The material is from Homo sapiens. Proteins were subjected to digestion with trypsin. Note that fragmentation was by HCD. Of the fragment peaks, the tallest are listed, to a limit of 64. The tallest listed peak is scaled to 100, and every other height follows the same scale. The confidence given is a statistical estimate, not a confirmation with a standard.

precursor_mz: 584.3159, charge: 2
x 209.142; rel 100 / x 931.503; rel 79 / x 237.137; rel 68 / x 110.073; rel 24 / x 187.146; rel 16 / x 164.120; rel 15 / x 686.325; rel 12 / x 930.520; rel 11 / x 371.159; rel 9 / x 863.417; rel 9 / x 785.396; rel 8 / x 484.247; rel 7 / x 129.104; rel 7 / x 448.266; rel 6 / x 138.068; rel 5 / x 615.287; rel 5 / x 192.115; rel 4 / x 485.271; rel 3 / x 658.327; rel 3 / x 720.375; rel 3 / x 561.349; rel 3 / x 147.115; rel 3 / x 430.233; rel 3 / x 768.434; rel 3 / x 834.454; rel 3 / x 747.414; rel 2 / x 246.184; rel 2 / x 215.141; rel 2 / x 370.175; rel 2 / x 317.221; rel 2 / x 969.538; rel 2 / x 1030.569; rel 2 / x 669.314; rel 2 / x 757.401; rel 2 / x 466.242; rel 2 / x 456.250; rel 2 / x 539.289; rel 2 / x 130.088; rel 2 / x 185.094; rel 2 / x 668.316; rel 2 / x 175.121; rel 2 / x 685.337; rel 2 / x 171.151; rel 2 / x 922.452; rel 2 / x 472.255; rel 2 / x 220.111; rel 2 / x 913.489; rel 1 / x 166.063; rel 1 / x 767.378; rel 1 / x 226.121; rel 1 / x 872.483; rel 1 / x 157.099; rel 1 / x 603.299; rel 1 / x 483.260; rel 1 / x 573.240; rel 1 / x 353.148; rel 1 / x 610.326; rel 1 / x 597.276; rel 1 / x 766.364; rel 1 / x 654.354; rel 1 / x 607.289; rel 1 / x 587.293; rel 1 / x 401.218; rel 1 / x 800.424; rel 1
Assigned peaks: 147.115 y1 +K; 246.184 y2 +V; 317.221 y3 +A; 448.266 y4 +M; 561.349 y5 +I; 747.414 y7 +GQ[+0.9840]; 834.454 y8 +S; 931.503 y9 +P; 1030.569 y10 +V; 237.137 b2 +HV; 607.289 b6; 720.375 b7 +I; 922.452 b9 +MA; 129.104 y1-H2O; 130.088 y1-NH3; 913.489 y9-H2O; 209.142 a2; 157.099 int PS-CO; 185.094 int PS; 371.159 int PSGQ[+0.9840]; 484.247 int PSGQ[+0.9840]I; 615.287 int PSGQ[+0.9840]IM; 110.073 imm. H
Suggested sequence: HVPSGQ[+0.9840]IMAVK
Posterior probability: 99%
Chemical formula: C51H86N14O15S | Precursor error: +4.7 ppm | Share of listed intensity explained: 71% | Bond coverage: 9 of 10 | Protein: Dual specificity mitogen-activated protein kinase kinase 6 (MAP2K6, P52564) | Residues: 72-82 | Organism: Homo sapiens | Residues whose order the peaks leave open: G5-Q6